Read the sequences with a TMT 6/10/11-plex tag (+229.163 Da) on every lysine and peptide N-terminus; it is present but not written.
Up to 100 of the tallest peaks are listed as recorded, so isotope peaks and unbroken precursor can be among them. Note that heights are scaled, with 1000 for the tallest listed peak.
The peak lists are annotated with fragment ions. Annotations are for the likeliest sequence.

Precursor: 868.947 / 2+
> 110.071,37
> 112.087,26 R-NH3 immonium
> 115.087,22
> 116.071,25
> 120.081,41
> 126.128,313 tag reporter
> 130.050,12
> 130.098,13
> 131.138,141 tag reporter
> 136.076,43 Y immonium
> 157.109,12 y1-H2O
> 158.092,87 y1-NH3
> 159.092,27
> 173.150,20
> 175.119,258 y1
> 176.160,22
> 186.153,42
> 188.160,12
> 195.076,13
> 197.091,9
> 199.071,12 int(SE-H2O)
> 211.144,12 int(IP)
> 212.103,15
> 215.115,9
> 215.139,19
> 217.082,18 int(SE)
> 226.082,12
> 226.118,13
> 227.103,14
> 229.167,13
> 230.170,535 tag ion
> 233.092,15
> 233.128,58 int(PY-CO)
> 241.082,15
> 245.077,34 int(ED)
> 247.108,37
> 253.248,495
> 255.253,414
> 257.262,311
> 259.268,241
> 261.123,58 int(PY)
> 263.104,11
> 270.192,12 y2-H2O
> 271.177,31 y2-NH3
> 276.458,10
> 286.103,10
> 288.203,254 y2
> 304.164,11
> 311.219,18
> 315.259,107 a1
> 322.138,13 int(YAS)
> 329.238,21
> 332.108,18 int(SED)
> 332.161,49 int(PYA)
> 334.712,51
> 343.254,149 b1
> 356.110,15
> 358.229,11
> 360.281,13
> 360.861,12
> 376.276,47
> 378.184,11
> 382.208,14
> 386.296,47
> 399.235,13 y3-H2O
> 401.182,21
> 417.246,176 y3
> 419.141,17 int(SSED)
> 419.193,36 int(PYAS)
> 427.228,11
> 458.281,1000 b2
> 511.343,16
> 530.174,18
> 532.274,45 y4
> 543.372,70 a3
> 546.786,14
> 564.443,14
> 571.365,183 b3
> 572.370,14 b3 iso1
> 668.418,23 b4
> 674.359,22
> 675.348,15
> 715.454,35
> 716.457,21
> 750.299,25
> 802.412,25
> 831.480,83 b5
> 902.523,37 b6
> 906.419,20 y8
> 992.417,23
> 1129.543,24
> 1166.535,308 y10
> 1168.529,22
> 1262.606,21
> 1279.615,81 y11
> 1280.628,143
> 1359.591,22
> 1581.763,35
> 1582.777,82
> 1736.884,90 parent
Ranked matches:
- IDIPYASSEDELR (99%)
PTMs: only the fixed ones; Bond coverage: 10 of 12; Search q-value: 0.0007; Measured neutral mass: 1735.879 Da

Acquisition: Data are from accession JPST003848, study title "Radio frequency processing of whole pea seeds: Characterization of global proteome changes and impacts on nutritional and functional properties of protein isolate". Sample source (organism): Lathyrus oleraceus subsp. oleraceus. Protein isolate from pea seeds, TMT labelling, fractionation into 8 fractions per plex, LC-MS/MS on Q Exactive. Experimental condition: material: seed protein isolate. The digestion used trypsin. The peptides were measured on Q Exactive.